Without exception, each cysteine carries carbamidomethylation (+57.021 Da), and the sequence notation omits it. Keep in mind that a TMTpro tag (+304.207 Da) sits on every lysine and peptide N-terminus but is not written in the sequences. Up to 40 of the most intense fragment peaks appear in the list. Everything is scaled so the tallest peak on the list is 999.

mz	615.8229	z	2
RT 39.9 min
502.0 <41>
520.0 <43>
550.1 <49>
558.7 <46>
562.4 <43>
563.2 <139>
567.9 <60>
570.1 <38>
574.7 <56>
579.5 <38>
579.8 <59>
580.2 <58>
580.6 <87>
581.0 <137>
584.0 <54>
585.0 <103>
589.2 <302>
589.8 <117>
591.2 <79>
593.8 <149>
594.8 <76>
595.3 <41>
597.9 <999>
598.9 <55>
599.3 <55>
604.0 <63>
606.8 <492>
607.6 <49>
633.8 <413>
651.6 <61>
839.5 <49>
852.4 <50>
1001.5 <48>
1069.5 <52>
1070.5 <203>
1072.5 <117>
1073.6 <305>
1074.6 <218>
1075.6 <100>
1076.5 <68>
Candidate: SGTGTGSFGR
How sure: probable, 90%
Alternative assignments: none
Modified residues: only the fixed ones
Monoisotopic mass: 1229.6325 Da
Mass error: -1.0 ppm
Matched intensity: 19%
From protein: Putative ATP-dependent RNA helicase (KY5_3872c, A0A291QAR1)
Position in protein: 740-749
Taxon: Streptomyces formicae
Observed mass: 1229.631 Da
Identified fragments:
502.0 <41> n/a
520.0 <43> n/a
550.1 <49> b3
558.7 <46> n/a
562.4 <43> n/a
563.2 <139> n/a
567.9 <60> n/a
570.1 <38> n/a
574.7 <56> n/a
579.5 <38> a4
579.8 <59> n/a
580.2 <58> n/a
580.6 <87> n/a
581.0 <137> n/a
584.0 <54> n/a
585.0 <103> n/a
589.2 <302> b4-H2O
589.8 <117> n/a
591.2 <79> n/a
593.8 <149> n/a
594.8 <76> n/a
595.3 <41> n/a
597.9 <999> n/a
598.9 <55> n/a
599.3 <55> n/a
604.0 <63> n/a
606.8 <492> prec-H2O++
607.6 <49> n/a
633.8 <413> n/a
651.6 <61> n/a
839.5 <49> y9
852.4 <50> b7
1001.5 <48> n/a
1069.5 <52> n/a
1070.5 <203> n/a
1072.5 <117> n/a
1073.6 <305> n/a
1074.6 <218> n/a
1075.6 <100> n/a
1076.5 <68> n/a

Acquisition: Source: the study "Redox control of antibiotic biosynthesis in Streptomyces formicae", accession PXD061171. Organism: Streptomyces formicae. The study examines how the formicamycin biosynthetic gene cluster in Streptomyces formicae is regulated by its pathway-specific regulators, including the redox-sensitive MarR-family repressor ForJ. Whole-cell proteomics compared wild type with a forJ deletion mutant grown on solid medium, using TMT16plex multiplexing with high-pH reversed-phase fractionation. Conditions of this sample: material: whole-cell biomass; medium: SFM agar; time: 5 days growth. Enzyme: trypsin. Instrument = Orbitrap Eclipse; fragmentation = CID. Fragment tolerance: 0.5 m/z.